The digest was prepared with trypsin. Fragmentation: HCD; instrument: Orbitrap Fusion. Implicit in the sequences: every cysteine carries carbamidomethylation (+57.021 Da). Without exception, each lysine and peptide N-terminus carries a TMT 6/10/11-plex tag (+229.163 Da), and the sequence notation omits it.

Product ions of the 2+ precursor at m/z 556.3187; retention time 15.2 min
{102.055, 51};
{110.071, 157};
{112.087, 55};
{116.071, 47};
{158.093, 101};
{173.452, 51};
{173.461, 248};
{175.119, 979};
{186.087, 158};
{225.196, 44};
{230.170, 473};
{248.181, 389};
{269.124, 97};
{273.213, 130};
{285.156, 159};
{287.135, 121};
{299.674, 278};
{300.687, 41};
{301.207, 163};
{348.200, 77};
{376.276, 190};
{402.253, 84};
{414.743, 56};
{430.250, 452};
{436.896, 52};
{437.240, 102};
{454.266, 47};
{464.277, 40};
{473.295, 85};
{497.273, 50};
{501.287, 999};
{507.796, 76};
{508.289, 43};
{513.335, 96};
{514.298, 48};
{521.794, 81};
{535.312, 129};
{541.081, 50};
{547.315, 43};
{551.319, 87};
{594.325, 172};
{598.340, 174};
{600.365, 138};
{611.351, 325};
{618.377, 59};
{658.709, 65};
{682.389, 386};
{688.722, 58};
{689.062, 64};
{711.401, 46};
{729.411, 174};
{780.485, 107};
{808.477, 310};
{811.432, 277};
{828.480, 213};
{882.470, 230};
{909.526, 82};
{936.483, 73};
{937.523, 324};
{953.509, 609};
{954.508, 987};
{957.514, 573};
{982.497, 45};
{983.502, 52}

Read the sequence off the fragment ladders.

At charge 2+, a precursor m/z of 556.3187 gives a neutral mass of 1110.623 Da.

From the C-terminus, the y series, with water plus one proton (19.018) as its origin:
y1 175.119: +156.101 = R
y? 514.298: +339.179 = unidentified residues
y? 611.351: +97.053 = P
y? 682.389: +71.038 = A
y? 811.432: +129.043 = E
Taking the last y ion from MH+ leaves 300.20 = A with the terminal +229.16

b-ion ladder, read starting at the N-terminus, from a single proton (1.007):
b1 301.207: +300.200 = A with the terminal +229.16
b2 430.250: +129.043 = E
b3 501.287: +71.037 = A
b4 598.340: +97.053 = P
b6 808.477: +210.137 = tentatively L/I + P, order unknown
b7 937.523: +129.046 = E
Subtracting water and the last b ion from MH+: 156.10 = R

Together the steps give AEAP<gap 210.137>ER, with each open stretch written as its mass.

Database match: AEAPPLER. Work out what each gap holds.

PL weighs 210.137, for the gap of 210.137.
The whole peptide comes to 1110.624 Da, against 1110.623 measured.

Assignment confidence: very high
Peak identities: 102.06: immonium E, 112.09: immonium R-NH3, 158.09: y1-NH3, 175.12: y1, 230.17: cleaved tag, 273.21: a1, 287.14: y2-NH3, 301.21: b1, 402.25: a2, 430.25: b2, 437.24: int. PPLE, 473.30: a3, 497.27: y4-NH3, 501.29: b3, 514.30: y4, 547.32: precursor-H2O++, 594.33: y5-NH3, 598.34: b4, 611.35: y5, 682.39: y6, 780.49: a6, 808.48: b6, 811.43: y7, 909.53: a7, 937.52: b7